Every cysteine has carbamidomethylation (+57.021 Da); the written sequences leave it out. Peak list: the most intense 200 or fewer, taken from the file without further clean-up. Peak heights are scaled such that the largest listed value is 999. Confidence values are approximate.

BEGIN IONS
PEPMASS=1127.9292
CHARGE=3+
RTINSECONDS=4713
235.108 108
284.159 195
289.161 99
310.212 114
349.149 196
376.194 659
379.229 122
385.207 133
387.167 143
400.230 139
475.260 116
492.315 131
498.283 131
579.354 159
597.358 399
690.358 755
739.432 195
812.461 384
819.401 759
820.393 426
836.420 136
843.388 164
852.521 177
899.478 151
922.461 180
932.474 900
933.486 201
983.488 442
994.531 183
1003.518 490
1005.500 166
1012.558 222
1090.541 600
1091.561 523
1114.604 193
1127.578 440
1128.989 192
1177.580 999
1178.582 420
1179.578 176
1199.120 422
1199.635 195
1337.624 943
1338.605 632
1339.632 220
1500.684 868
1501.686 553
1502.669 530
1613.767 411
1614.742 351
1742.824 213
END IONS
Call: LSTLTVSQSLPVLSTLQLYCSSALENTVSNR (prob. 0.90)
Modified residues: only the fixed ones; Chemical formula: C145H245N39O51S; Calculated mass: 3380.7497 Da; Precursor error: +4.7 ppm; Matched intensity: 60%; Taxon: Homo sapiens; Order taken from the database: L1-Q17, N26-T27, N30-R31
Explained peaks:
284.159,b3-H2O+
289.161,y2+
310.212,int. LPV
376.194,y3+
475.260,y4+
498.283,b5-H2O+
597.358,b6-H2O+
690.358,y6+
812.461,b8-H2O+
819.401,y7+
899.478,b9-H2O+
932.474,y8+
933.486,y8+ isotope
1003.518,y9+
1012.558,b10-H2O+
1090.541,y10+
1177.580,y11+
1178.582,y11+ isotope
1179.578,y11+ 2nd isotope
1337.624,y12+
1500.684,y13+
1501.686,y13+ isotope
1613.767,y14+

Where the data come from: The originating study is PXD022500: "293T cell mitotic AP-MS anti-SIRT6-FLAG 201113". Sample: Homo sapiens. Sample details: strain: HEK293T; material: cells; treatment: paclitaxel (mitotic arrest); time: mitosis; medium: DMEM with 10% fetal bovine serum; extract: anti-FLAG immunoprecipitation, in-gel digest. Digestion was done with trypsin. The instrument in this experiment was Q Exactive HF; ions were fragmented by HCD.